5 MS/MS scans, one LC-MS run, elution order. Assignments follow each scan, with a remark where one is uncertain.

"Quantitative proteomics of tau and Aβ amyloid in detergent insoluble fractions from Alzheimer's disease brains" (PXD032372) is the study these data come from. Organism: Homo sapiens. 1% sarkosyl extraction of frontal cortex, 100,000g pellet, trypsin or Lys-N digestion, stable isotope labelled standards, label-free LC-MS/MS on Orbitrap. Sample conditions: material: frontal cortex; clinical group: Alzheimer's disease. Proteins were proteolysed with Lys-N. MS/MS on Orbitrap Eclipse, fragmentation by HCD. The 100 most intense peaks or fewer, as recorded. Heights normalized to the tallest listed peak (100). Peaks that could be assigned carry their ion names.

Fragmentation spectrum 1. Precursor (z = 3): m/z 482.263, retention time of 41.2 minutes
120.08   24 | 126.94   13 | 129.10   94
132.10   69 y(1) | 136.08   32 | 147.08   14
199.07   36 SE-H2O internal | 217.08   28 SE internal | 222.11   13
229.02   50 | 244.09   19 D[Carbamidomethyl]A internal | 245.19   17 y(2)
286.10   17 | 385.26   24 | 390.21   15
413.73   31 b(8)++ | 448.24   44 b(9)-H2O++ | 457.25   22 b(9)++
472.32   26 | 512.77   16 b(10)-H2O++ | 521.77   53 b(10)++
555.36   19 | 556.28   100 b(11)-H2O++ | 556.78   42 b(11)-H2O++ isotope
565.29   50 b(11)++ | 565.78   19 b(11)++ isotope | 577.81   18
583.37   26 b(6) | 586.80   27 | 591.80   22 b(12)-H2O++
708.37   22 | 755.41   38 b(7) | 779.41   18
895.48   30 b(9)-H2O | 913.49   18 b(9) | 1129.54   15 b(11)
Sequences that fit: {"KRAVAGD[Carbamidomethyl]ASESALL": 0.50, "[Carbamidomethyl]-KRAVAGDASESALL": 0.10, "K[Carbamidomethyl]RAVAGDASESALL": 0.05}

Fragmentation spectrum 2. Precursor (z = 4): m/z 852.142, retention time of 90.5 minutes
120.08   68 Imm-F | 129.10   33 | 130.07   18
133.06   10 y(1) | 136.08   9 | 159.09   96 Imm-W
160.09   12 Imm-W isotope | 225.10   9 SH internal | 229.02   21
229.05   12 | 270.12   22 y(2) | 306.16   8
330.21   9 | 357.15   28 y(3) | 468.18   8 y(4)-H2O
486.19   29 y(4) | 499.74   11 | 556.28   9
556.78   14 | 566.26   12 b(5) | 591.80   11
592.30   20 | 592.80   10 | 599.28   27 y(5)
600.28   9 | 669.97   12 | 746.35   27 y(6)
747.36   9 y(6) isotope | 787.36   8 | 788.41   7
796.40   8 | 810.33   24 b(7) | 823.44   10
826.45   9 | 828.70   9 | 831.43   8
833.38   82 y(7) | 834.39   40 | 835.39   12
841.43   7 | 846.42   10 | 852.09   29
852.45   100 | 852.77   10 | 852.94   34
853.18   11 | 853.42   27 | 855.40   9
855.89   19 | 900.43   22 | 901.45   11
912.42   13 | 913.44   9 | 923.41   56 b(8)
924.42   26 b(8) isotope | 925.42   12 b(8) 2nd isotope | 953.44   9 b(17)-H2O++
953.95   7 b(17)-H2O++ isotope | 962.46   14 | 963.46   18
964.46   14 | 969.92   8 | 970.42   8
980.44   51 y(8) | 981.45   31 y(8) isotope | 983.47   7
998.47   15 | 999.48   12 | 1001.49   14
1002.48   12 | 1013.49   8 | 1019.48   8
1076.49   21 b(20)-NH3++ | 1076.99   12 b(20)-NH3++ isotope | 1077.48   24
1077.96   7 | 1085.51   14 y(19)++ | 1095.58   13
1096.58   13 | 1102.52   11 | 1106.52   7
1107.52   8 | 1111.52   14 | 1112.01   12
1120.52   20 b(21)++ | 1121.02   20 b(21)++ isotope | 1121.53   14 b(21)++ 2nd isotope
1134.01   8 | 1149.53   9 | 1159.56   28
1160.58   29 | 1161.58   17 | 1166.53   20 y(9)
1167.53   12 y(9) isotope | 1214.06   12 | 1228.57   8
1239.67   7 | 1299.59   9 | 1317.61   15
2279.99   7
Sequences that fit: {"KSAC[Trioxidation]KEDIPSEKSEEITTGSAWFSFLESHN": 0.80}

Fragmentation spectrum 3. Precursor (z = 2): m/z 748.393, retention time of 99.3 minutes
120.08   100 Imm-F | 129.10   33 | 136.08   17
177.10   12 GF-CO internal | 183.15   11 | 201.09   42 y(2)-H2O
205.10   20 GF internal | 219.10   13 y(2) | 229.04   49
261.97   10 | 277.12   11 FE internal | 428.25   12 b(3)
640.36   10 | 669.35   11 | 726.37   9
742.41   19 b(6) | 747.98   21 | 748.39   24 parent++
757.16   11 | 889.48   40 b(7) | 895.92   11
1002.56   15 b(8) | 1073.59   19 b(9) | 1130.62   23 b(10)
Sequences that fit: {"KE[Carbamidomethyl]IVTNFLAGFEA": 0.40, "[Carbamidomethyl]-KEIVTNFLAGFEA": 0.30, "K[Carbamidomethyl]EIVTNFLAGFEA": 0.05}

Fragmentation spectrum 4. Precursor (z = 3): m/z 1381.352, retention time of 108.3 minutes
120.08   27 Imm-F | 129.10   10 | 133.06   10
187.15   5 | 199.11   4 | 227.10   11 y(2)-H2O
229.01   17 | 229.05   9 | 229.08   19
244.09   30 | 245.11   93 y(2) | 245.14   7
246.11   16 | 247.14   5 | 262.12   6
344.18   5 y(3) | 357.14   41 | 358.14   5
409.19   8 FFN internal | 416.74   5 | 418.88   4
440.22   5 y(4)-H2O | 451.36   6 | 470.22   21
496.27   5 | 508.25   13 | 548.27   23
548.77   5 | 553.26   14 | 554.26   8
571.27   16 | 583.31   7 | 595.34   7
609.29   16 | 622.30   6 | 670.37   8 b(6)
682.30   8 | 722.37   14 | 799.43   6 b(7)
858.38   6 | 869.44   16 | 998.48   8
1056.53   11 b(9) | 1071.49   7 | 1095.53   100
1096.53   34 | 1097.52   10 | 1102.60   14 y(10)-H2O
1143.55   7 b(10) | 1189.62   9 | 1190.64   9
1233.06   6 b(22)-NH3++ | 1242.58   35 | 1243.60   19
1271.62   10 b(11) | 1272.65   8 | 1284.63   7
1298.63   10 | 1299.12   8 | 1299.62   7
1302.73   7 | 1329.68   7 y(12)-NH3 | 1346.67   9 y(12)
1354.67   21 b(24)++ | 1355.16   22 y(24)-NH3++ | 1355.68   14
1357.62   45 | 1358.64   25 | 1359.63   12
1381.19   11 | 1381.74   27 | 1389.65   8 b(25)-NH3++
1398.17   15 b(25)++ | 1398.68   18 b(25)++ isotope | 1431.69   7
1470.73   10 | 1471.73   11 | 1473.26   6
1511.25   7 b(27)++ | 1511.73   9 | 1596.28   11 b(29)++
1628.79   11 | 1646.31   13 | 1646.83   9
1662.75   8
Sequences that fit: {"KVAELEEEQSQGSSSYSDWVKNLISPELGVVFFNVPE picked at isotope +1": 0.80, "KVAELEEEQSQGSSSYSDWVKN[Deamidated]LISPELGVVFFNVPE": 0.05}
Protein: Microtubule-associated protein 1A (MAP1A, P78559)
Species: Homo sapiens

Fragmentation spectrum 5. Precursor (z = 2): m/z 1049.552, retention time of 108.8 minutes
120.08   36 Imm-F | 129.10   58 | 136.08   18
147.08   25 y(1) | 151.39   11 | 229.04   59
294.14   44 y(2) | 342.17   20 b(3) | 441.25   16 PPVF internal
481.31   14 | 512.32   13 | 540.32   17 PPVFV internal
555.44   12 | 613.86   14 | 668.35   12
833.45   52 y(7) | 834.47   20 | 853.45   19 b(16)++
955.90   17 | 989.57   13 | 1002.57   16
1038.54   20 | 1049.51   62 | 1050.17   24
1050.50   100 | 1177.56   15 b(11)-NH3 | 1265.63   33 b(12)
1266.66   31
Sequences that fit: {"[Acetyl]-ADLANEEKPAIAPPVFVFQ": 0.30}